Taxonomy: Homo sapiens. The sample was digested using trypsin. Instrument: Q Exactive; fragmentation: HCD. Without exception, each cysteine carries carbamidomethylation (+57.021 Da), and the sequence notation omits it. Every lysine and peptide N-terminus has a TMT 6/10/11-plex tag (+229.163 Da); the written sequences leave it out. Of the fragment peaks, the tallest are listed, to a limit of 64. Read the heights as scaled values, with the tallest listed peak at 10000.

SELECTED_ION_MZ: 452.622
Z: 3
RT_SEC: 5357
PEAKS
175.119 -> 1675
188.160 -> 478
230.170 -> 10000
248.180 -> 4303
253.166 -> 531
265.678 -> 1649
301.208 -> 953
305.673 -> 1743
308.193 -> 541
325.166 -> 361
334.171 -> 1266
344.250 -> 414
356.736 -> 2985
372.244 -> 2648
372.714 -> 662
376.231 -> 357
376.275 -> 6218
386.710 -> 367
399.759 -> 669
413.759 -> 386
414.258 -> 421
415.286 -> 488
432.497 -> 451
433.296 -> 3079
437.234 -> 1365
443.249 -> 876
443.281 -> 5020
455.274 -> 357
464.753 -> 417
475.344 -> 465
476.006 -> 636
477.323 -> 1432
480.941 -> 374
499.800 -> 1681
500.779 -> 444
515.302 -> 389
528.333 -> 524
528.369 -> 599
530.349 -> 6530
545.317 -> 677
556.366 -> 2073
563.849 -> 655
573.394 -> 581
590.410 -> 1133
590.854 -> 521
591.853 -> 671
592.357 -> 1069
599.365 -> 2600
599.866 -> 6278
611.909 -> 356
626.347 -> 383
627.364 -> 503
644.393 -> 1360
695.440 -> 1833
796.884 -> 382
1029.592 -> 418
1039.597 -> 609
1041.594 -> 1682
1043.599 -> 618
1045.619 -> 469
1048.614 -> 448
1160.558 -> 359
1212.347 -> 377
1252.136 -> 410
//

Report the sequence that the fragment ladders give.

Precursor m/z 452.622 at 3+ works out to 1354.844 Da neutral mass.

y series, read from the C-terminus, beginning at water plus a proton (19.018):
y1 376.275: +357.257 = K(+229.16)
y2 433.296: +57.021 = G
y3 530.349: +97.053 = P
y4 644.393: +114.044 = N
Step from the last y ion to MH+: 711.46 = a gap, left open

We read the b series from the N-terminus, starting from a proton (1.007):
b1 301.208: +300.201 = A with the terminal +229.16
b2 372.244: +71.036 = A
b3 443.281: +71.037 = A
b4 556.366: +113.085 = L/I

Joining the ladders at b 556.366 and y 644.393: 156.10 = R

The matching peptide is AAALRNPGK; 1354.845 Da is its calculated mass. The mass differences alone cannot distinguish L from I.

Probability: 99%
Assigned peaks: 230.17 (cleaved tag), 265.68 (y3++), 301.21 (b1+), 344.25 (a2+), 356.74 (b5++), 372.24 (b2+), 376.28 (y1+), 413.76 (b6++), 415.29 (a3+), 433.30 (y2+), 443.28 (b3+), 455.27 (ALRN internal), 528.33 (y8++), 528.37 (a4+), 530.35 (y3+), 556.37 (b4+), 627.36 (y4-NH3+), 644.39 (y4+), 695.44 (b5-NH3+)